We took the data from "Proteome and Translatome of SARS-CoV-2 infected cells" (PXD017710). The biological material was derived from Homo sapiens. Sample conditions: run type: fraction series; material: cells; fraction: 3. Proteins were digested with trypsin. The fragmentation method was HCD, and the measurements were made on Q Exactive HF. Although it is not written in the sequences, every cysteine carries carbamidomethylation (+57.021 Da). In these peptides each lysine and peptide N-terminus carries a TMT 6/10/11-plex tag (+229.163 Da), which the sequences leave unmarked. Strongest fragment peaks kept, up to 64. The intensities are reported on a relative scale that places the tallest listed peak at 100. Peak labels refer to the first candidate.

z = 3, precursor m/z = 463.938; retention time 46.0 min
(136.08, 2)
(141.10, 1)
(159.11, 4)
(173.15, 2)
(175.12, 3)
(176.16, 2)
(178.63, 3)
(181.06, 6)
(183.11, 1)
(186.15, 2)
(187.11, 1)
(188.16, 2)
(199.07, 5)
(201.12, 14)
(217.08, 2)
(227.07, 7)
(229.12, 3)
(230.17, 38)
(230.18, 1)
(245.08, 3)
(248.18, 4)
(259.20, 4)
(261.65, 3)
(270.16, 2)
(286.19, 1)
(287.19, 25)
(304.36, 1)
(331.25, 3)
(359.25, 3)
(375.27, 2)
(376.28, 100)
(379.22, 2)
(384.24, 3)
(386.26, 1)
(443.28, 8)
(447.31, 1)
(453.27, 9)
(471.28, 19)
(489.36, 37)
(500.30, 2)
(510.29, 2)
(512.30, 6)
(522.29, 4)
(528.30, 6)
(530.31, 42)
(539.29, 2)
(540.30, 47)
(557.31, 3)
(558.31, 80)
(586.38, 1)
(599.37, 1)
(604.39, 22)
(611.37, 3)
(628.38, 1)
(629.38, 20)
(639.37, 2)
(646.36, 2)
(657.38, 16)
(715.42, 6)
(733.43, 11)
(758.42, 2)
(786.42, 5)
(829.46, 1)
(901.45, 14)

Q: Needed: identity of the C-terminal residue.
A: Lysine [K].

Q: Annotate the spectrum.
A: {"y1 +K": 376.28, "y2 +I": 489.36, "y3 +D": 604.39, "y4 +E": 733.43, "b1 +G": 287.19, "b2 +P": 384.24, "b3 +S": 471.28, "b4 +S": 558.31, "b5 +V": 657.38, "b6 +E": 786.42, "b7 +D": 901.45, "y1-NH3": 359.25, "y3-H2O": 586.38, "y4-H2O": 715.42, "b3-H2O": 453.27, "b4-H2O": 540.30, "b5-H2O": 639.37, "a1": 259.20, "a3": 443.28, "a4": 530.31, "a5": 629.38, "a6": 758.42, "int(SV-CO)": 159.11, "int(SV)": 187.11, "int(VE-CO)": 201.12, "int(ED-CO)": 217.08, "int(ED-H2O)": 227.07, "int(VE)": 229.12, "int(ED)": 245.08, "tag ion": 230.17}

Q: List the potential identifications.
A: GPSSVEDIK
Confidence in the match: firm, 99%

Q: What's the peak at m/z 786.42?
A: Assignment for m/z 786.42: b6, i.e. the first 6 residues (GPSSVE), charge 1+.

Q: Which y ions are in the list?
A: y1, y2, y3 and y4.

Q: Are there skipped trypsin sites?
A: Missed sites: 0.

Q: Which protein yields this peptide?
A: Nucleophosmin (NPM1, P06748), residues 240 to 248.